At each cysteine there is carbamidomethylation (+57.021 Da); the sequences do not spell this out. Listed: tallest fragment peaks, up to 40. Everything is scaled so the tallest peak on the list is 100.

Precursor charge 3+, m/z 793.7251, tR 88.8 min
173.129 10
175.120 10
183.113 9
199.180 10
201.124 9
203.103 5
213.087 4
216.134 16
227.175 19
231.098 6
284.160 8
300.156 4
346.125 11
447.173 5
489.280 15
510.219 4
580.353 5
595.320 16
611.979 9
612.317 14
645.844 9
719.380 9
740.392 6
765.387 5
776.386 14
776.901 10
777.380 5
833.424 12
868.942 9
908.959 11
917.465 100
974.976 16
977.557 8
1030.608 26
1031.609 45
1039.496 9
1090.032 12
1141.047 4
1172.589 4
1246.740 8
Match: VTTEDPANNFTPDTGRIEVFR - confident, 99%
Mods: none
Backbone bonds with an ion: 11 of 20
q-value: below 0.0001
Stretches of unproven order: V1-T2, P12-D13, T14-F20
Fragment assignments:
173.13 → a2
175.12 → y1
183.11 → b2-H2O
201.12 → b2
203.10 → int. TT
213.09 → int. DP
231.10 → int. TE
284.16 → b3-H2O
346.13 → int. TED
447.17 → int. TTED
489.28 → y8²⁺
595.32 → y10²⁺
645.84 → y11²⁺
719.38 → y12²⁺
833.42 → y14²⁺
868.94 → y15²⁺
908.96 → y16-NH3²⁺
917.47 → y16²⁺
974.98 → y17²⁺
977.56 → y8
1039.50 → y18²⁺
1090.03 → y19²⁺
1172.59 → y10-NH3

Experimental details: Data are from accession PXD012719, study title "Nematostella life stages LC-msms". Organism(s): Nematostella vectensis. Cleavage enzyme: trypsin. Instrument: Q Exactive (fragmentation by HCD).